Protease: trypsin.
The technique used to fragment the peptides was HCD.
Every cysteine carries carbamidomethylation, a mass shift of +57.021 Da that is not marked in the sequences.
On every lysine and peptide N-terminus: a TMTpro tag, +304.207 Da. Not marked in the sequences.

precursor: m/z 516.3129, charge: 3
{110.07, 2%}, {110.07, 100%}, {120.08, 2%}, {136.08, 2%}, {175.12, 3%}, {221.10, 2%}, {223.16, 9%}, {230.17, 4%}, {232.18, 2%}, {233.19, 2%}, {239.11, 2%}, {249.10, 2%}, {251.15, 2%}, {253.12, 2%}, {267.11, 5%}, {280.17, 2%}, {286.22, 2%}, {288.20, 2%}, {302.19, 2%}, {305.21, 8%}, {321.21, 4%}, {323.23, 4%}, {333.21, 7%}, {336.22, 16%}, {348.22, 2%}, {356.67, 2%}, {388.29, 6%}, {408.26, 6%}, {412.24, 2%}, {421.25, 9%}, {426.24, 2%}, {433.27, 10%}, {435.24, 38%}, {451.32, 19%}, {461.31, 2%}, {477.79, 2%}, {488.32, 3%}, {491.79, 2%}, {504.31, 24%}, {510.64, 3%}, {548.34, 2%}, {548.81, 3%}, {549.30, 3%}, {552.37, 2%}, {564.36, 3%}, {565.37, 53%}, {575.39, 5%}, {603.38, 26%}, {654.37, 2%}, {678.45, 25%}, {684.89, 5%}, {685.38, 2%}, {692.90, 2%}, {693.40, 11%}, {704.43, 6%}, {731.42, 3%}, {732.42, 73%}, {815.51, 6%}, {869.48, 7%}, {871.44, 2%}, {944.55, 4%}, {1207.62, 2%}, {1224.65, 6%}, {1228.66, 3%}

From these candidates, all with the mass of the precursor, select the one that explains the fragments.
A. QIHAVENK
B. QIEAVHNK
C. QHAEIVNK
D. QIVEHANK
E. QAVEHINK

E = QAVEHINK.

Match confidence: 0.99
Ions assigned: 110.07 = imm. H; 223.16 = internal HI-CO; 239.11 = internal EH-CO; 249.10 = internal EH-H2O; 251.15 = internal HI; 267.11 = internal EH; 305.21 = whole tag; 408.26 = y4^2; 426.24 = b5-H2O^2; 433.27 = b1; 435.24 = b5^2; 451.32 = y1; 491.79 = b6^2; 504.31 = b2; 510.64 = prec-NH3^3; 548.34 = y2-NH3; 548.81 = b7^2; 565.37 = y2; 575.39 = a3; 603.38 = b3; 678.45 = y3; 704.43 = a4; 732.42 = b4; 815.51 = y4; 869.48 = b5; 944.55 = y5